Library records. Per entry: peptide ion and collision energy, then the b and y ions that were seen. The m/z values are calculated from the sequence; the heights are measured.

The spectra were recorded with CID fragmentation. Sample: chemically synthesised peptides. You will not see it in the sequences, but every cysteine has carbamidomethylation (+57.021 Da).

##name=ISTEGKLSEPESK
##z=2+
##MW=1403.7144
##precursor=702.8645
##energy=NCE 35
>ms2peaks
201.1234 (149) [b2]
234.1448 (3498) [y2]
302.1711 (22) [b3]
363.1874 (203) [y3]
395.2031 (525) [y7²⁺]
431.2137 (608) [b4]
459.2505 (210) [y8²⁺]
460.2402 (9999) [y4]
473.2480 (103) [b9²⁺]
487.7613 (431) [y9²⁺]
488.2351 (1395) [b5]
552.2826 (665) [y10²⁺]
586.2957 (258) [b11²⁺]
589.2828 (1605) [y5]
602.8064 (7094) [y11²⁺]
616.3301 (2203) [b6]
629.8117 (327) [b12²⁺]
646.3224 (7543) [y12²⁺]
676.3148 (6640) [y6]
729.4141 (3147) [b7]
789.3989 (7377) [y7]
816.4462 (1255) [b8]
917.4938 (1953) [y8]
945.4888 (7494) [b9]
974.5153 (6606) [y9]
1042.5415 (242) [b10]
1103.5579 (1485) [y10]
1171.5841 (3596) [b11]
1204.6056 (1166) [y11]
1258.6161 (1219) [b12]
1291.6376 (170) [y12]

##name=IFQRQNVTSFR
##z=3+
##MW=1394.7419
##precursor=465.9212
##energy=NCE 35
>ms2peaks
161.5973 (5) [y2²⁺]
175.1190 (42) [y1]
205.1133 (37) [y3²⁺]
255.6372 (130) [y4²⁺]
261.1598 (1750) [b2]
273.1634 (101) [b4²⁺]
305.1714 (77) [y5²⁺]
322.1874 (181) [y2]
337.1927 (219) [b5²⁺]
362.1928 (65) [y6²⁺]
389.2183 (302) [b3]
394.2141 (899) [b6²⁺]
409.2194 (1344) [y3]
426.2221 (282) [y7²⁺]
443.7483 (6142) [b7²⁺]
494.2722 (626) [b8²⁺]
504.2727 (1522) [y8²⁺]
510.2671 (9091) [y4]
537.7881 (48) [b9²⁺]
545.3195 (95) [b4]
568.3020 (9999) [y9²⁺]
609.3355 (750) [y5]
611.3224 (190) [b10²⁺]
641.8362 (4943) [y10²⁺]
673.3780 (132) [b5]
723.3784 (262) [y6]
787.4210 (372) [b6]
851.4370 (45) [y7]
886.4894 (109) [b7]
987.5370 (10) [b8]

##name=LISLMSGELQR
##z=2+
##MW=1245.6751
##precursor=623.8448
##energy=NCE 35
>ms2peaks
175.1190 (54) [y1]
227.1754 (1968) [b2]
303.1775 (1294) [y2]
314.2074 (1317) [b3]
345.1825 (65) [y6²⁺]
410.7027 (741) [y7²⁺]
416.2616 (1537) [y3]
427.2915 (1878) [b4]
510.7608 (2358) [y9²⁺]
545.3042 (1356) [y4]
558.3320 (2778) [b5]
567.3028 (396) [y10²⁺]
602.3256 (6752) [y5]
645.3640 (1620) [b6]
689.3577 (9433) [y6]
702.3855 (403) [b7]
820.3982 (6923) [y7]
831.4280 (882) [b8]
933.4822 (1708) [y8]
944.5121 (1076) [b9]
1020.5143 (9999) [y9]
1072.5707 (1263) [b10]
1133.5983 (70) [y10]

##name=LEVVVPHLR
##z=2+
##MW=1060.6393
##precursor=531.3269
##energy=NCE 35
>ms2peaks
175.1190 (102) [y1]
243.1339 (2007) [b2]
261.6610 (132) [y4²⁺]
288.2030 (119) [y2]
311.1952 (246) [y5²⁺]
342.2024 (1625) [b3]
360.7294 (130) [y6²⁺]
410.2636 (2951) [y7²⁺]
425.2619 (48) [y3]
441.2708 (2715) [b4]
444.2711 (23) [b8²⁺]
474.7849 (498) [y8²⁺]
522.3147 (9999) [y4]
540.3392 (758) [b5]
621.3831 (2820) [y5]
637.3920 (153) [b6]
720.4515 (2756) [y6]
774.4509 (127) [b7]
819.5200 (2710) [y7]
887.5349 (242) [b8]
948.5625 (55) [y8]

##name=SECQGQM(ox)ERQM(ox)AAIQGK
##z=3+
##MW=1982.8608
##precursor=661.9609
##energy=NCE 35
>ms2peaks
204.1343 (142) [y2]
217.0819 (659) [b2]
294.1792 (5) [y6²⁺]
332.1928 (263) [y3]
367.6969 (11) [y7²⁺]
377.1125 (1047) [b3]
431.7262 (68) [y8²⁺]
445.2769 (578) [y4]
505.1711 (585) [b4]
509.7768 (1836) [y9²⁺]
516.3140 (418) [y5]
561.7188 (243) [b9²⁺]
562.1926 (325) [b5]
574.2980 (1435) [y10²⁺]
587.3511 (696) [y6]
625.7480 (744) [b10²⁺]
647.8157 (2136) [y11²⁺]
690.2512 (473) [b6]
699.2657 (253) [b11²⁺]
711.8450 (1218) [y12²⁺]
734.3865 (647) [y7]
734.7843 (647) [b12²⁺]
740.3558 (9535) [y13²⁺]
770.3029 (428) [b13²⁺]
804.3851 (4654) [y14²⁺]
826.8449 (361) [b14²⁺]
837.2866 (377) [b7]
862.4451 (423) [y8]
884.4004 (9999) [y15²⁺]
890.8742 (533) [b15²⁺]
919.3849 (74) [b16²⁺]
966.3292 (328) [b8]
1018.5462 (7) [y9]
1122.4303 (54) [b9]
1250.4889 (18) [b10]
1397.5243 (12) [b11]